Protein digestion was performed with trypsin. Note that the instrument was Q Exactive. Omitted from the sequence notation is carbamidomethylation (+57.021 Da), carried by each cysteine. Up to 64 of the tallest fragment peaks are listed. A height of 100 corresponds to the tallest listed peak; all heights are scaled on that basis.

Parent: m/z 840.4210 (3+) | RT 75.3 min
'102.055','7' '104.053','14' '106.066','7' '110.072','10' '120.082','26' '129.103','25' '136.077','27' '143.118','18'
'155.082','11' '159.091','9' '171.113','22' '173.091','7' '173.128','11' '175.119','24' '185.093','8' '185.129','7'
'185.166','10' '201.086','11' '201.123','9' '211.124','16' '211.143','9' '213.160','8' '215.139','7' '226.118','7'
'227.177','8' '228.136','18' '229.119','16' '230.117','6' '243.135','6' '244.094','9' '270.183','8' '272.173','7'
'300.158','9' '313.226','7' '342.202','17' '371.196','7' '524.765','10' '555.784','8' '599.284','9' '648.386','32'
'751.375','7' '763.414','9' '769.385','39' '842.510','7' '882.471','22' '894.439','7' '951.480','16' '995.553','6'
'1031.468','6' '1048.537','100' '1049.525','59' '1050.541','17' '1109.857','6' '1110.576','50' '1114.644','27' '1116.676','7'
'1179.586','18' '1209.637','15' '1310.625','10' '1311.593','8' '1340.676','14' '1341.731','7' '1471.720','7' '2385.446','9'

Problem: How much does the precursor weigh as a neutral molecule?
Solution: 2518.241 Da, calculated as (m/z − 1.00728) × 3.

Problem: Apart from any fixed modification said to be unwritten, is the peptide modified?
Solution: No modifications to list.

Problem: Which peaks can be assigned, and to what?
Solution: y1 at 175.119; y6 at 648.386; y7 at 763.414; y8 at 894.439; y9 at 951.480; y10 at 1048.537; y10++ at 524.765; y11 at 1179.586; y12 at 1310.625; b5 at 599.284; b7 at 769.385; b8 at 882.471; b9 at 995.553; b10 at 1110.576; b10++ at 555.784; b11 at 1209.637; b12 at 1340.676; b13 at 1471.720; b7-H2O at 751.375; a1 at 102.055; internal-AV-CO at 143.118; internal-PG at 155.082; internal-AV at 171.113; internal-VI-CO at 185.166; internal-LD-CO at 201.123; internal-VI at 213.160; internal-IL at 227.177; internal-LD at 229.119; internal-GVL at 270.183; internal-ILD at 342.202; M immonium at 104.053; F immonium at 120.082

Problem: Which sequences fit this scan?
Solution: {"ETRPDAVILDVMMPGMDGFGVLR": "firm, 99%"}

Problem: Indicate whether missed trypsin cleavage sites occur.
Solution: Count: 0.

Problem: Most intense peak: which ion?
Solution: m/z 1048.537: y10, the last 10 residues (PGMDGFGVLR), charge 1+.

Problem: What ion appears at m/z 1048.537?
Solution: The ion y10 accounts for m/z 1048.537: the last 10 residues (PGMDGFGVLR), charge 1+.

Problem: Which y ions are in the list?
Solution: y1, y6, y7, y8, y9, y10, y11 and y12.